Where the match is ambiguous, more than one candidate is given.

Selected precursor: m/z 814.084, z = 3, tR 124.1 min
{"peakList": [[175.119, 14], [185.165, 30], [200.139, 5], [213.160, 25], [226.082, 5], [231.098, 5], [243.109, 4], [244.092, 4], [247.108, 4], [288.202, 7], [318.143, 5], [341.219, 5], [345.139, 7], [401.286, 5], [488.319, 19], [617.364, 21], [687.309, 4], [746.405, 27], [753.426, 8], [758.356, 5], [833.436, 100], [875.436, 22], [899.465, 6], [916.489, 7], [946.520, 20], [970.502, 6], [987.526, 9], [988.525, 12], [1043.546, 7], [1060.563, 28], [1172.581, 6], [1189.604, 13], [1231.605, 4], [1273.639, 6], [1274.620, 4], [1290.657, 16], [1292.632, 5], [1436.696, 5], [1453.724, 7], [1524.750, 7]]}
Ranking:
#1 VILGANQGYAYTENLSEESLLR [0.99]
Modified residues: none | Formula: C107H170N28O37 | Share of listed intensity explained: 84% | Bonds covered: 15 of 21 | Source protein: Peptidase (B9G79_13765, A0A1Z3NAW2) | Species: Bdellovibrio bacteriovorus | Measured neutral mass: 2439.230 Da
Ion assignments:
* 175.119 = y1
* 185.165 = a2
* 213.160 = b2
* 226.082 = int(EN-H2O)
* 231.098 = int(TE)
* 243.109 = int(NQ)
* 244.092 = int(EN)
* 288.202 = y2
* 345.139 = int(TEN)
* 401.286 = y3
* 488.319 = y4
* 617.364 = y5
* 746.405 = y6
* 753.426 = b8
* 833.436 = y7
* 899.465 = b9-NH3
* 916.489 = b9
* 946.520 = y8
* 970.502 = b10-NH3
* 987.526 = b10
* 1043.546 = y9-NH3
* 1060.563 = y9
* 1172.581 = y10-NH3
* 1189.604 = y10
* 1290.657 = y11
* 1436.696 = y12-NH3
* 1453.724 = y12
* 1524.750 = y13

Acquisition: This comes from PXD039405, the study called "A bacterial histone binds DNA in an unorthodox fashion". Experimental condition: organism: Bdellovibrio bacteriovorus; material: cells; extract: whole cell extract; method: Q Exactive, HCD, 120 min gradient. Digested with trypsin. Fragmentation type: HCD.